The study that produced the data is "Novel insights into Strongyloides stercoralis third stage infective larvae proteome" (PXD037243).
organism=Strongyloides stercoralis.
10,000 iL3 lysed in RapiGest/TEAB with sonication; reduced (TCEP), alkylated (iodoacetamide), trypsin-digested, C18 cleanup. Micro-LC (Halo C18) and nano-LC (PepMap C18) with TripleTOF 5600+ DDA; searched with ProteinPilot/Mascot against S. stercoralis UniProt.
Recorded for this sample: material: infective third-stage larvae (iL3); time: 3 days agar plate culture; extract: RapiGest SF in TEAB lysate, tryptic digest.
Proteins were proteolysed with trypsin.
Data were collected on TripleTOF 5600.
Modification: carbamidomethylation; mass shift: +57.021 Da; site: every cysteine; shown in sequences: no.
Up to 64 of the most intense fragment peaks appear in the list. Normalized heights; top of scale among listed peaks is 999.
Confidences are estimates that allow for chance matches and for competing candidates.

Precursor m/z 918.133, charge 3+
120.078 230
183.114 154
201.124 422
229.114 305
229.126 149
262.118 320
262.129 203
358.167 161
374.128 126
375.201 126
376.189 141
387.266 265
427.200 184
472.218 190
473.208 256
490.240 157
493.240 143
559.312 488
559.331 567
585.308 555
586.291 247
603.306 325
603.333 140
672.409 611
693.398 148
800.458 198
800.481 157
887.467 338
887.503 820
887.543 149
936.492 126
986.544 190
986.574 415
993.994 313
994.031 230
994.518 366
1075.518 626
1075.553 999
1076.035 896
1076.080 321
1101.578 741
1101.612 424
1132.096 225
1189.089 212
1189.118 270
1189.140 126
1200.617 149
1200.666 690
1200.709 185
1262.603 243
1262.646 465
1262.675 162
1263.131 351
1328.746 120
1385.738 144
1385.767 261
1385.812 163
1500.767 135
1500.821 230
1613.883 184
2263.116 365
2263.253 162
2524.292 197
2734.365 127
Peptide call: EVFNLYDEELDGKVDVSQIGDVIR (confidence 99%)
PTMs: none
Elemental formula: C121H190N30O43
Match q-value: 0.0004
From protein: EF-hand domain-containing protein (A0A0K0E289)
Location: 9-32
Organism: Strongyloides stercoralis
Measured neutral mass: 2751.377 Da
Order not fixed by the main ion series: E1-V2, G20-D21, V22-R24
Peaks accounted for: 120.078 immonium F; 201.124 a2; 229.114 b2; 262.118 int. FN; 375.201 int. FNL; 376.189 b3; 387.266 y3; 472.218 b4-H2O; 473.208 b4-NH3; 559.312 y5; 585.308 b5-H2O; 586.291 b5-NH3; 603.306 b5; 672.409 y6; 693.398 y13^2; 800.458 y7; 887.503 y8; 936.492 y17^2; 986.574 y9; 993.994 y18^2; 1075.518 y19^2; 1101.578 y10; 1132.096 y20^2; 1189.089 y21^2; 1200.666 y11; 1262.646 y22^2; 1328.746 y12; 1385.767 y13; 1500.821 y14; 1613.883 y15; 2263.116 y20; 2524.292 y22